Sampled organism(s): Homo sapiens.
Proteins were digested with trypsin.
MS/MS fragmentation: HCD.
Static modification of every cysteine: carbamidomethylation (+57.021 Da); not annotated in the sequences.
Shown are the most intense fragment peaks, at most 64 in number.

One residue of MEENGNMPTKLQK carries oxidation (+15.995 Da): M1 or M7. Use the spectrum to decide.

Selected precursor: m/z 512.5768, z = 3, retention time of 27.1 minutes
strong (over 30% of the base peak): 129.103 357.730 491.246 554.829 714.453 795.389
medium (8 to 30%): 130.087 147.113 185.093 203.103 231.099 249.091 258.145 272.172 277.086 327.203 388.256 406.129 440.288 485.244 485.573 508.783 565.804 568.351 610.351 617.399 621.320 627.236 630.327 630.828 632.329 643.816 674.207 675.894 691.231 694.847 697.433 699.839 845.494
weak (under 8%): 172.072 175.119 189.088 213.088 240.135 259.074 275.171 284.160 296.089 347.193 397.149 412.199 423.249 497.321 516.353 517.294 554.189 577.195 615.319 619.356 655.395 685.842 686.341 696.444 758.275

Ion(s) y10^2 at 565.804, y11^2 at 630.327 and b6 at 691.231: match for M1, no match for M7. The site is M1: M[+15.9949]EENGNMPTKLQK.

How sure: 99%
Fragment matches:
| m/z | ion |
|---|---|
| 714.453 | y6 |
| 491.246 | precursor-CH4SO^3 |
| 129.103 | y1-H2O |
| 357.730 | y6^2 |
| 627.236 | b6-CH4SO |
| 147.113 | y1 |
| 630.828 | y11^2 iso1 |
| 388.256 | y3 |
| 249.091 | a2 |
| 565.804 | y10^2 |
| 617.399 | y5 |
| 327.203 | internal-PTK |
| 691.231 | b6 |
| 630.327 | y11^2 |
| 277.086 | b2 |
| 568.351 | internal-PTKLQ |
| 621.320 | y11-H2O^2 |
| 508.783 | y9^2 |
| 440.288 | internal-PTKL |
| 674.207 | b6-NH3 |
| 406.129 | b3 |
| 130.087 | y1-NH3 |
| 694.847 | y12^2 |
| 258.145 | y2-NH3 |
| 845.494 | y7 |
| 696.444 | y6-H2O |
| 577.195 | b5 |
| 275.171 | y2 |
| 516.353 | y4 |
| 423.249 | y7^2 |
| 686.341 | y12-H2O^2 iso1 |
| 685.842 | y12-H2O^2 |
| 172.072 | internal-NG |
| 213.088 | b2-CH4SO |
| 758.275 | b7-CH4SO |
| 259.074 | b2-H2O |